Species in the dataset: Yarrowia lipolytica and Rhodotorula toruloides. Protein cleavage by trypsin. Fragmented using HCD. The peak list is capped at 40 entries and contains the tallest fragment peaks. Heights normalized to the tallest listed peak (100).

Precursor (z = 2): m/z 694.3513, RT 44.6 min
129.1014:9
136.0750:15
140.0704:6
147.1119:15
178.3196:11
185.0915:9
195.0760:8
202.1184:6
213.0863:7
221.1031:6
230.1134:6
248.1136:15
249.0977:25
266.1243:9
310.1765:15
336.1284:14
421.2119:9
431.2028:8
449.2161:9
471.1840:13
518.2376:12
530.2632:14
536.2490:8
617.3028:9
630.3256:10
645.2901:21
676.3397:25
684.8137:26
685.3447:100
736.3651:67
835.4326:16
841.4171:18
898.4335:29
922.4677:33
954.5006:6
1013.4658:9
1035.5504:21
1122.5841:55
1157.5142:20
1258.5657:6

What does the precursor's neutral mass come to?
With 1.00728 as the proton mass, (m/z − 1.00728) × 2 = 1386.688 Da.

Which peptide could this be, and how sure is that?
1. QHSLSVPFSTER - 0.99

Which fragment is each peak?
736.3651 [y6]; 835.4326 [y7 +V]; 922.4677 [y8 +S]; 1035.5504 [y9 +L]; 1122.5841 [y10 +S]; 630.3256 [y11(2+) +H]; 266.1243 [b2 +QH]; 248.1136 [b2-H2O]; 249.0977 [b2-NH3]; 336.1284 [b3-NH3]; 449.2161 [b4-NH3]; 536.2490 [b5-NH3]; 685.3447 [prec-H2O(2+)]

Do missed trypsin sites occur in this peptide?
None were missed.

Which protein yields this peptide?
BY PROTMAP: gi|342321581|gb|EGU13514.1| Methionine aminopeptidase [Rhodotorula glutinis ATCC 204091] (FGENESH: predicted gene_8.169, A0A0K3CHN0, Rhodotorula toruloides), residues 583 to 594; number of other genes with the same peptide: 1.

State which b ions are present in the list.
b2.

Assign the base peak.
m/z 685.3447 = prec-H2O(2+); the whole peptide after loss of water.